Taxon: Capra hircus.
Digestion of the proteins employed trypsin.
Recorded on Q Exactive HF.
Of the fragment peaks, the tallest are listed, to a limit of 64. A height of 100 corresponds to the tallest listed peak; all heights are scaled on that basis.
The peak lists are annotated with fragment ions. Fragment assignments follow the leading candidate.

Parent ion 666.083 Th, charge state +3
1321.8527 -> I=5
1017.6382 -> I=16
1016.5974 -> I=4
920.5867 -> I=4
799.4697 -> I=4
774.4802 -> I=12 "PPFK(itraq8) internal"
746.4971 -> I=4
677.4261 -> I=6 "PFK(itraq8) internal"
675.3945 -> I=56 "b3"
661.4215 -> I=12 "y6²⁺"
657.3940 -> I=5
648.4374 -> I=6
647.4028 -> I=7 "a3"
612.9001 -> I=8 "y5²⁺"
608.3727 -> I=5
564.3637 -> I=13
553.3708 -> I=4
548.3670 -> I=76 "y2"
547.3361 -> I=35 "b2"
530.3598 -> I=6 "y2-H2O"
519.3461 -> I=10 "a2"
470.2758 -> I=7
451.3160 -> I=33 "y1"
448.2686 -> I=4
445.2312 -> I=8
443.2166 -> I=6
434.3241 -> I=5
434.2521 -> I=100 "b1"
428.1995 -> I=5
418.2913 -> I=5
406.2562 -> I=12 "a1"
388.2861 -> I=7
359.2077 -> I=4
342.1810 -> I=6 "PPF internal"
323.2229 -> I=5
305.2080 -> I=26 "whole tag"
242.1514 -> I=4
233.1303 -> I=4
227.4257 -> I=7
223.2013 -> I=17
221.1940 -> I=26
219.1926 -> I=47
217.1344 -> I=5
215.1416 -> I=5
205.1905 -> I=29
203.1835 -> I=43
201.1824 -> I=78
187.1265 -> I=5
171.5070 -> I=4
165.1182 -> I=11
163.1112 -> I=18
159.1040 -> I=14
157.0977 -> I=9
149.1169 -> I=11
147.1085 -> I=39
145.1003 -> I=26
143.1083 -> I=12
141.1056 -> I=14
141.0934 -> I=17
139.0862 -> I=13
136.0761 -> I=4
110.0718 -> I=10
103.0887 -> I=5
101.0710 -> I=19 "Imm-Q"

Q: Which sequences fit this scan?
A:
1. (itraq8)-EIQPPFK(itraq8)PK(itraq8), 0.99

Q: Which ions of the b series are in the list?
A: b1, b2 and b3.

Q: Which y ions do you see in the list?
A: y1, y2, y5 and y6.